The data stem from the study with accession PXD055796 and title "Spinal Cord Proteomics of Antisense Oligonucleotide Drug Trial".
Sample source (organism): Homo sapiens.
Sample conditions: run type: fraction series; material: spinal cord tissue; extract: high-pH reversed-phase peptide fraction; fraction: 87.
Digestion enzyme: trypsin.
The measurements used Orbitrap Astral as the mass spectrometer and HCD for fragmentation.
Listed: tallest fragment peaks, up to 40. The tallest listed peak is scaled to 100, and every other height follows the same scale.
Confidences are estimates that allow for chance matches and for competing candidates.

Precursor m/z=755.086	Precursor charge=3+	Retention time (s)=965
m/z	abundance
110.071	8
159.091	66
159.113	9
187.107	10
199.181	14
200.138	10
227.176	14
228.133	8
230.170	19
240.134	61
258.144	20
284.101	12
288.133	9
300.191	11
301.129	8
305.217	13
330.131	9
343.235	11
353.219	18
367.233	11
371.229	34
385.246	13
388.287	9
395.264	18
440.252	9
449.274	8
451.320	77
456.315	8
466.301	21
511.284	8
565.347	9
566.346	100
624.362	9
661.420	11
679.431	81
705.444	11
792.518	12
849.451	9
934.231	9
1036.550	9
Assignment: ASVLLASVEEATWNLLDK[+304.2071]
Estimated confidence: 0.90
Close rivals: none
Modified residues: a TMTpro tag on K18; Molecular formula: C96[13C]7H168N22[15N]2O32; Calculated monoisotopic mass: 2262.2432 Da; Share of listed intensity explained: 78%; Cleavages seen: 6 of 17; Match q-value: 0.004; Protein match: Catenin alpha-3 (CTNNA3, Q9UI47); Location: 55-72; Species: Homo sapiens; Measured neutral mass: 2262.236 Da; Order not shown by the fragments: A1-V3, L5-N14
Ion assignments: 159.091 -> Imm-W; 159.113 -> int SV-CO; 187.107 -> int SV; 199.181 -> int LL-CO; 200.138 -> int NL-CO; 227.176 -> int LL; 228.133 -> int NL; 240.134 -> b3-H2O; 258.144 -> b3; 288.133 -> int TW; 300.191 -> int SVL; 301.129 -> int WN; 330.131 -> int EEA; 343.235 -> a4; 353.219 -> b4-H2O; 371.229 -> b4; 385.246 -> int LLAS; 451.320 -> y1; 466.301 -> b5-H2O; 566.346 -> y2; 661.420 -> y3-H2O; 679.431 -> y3; 792.518 -> y4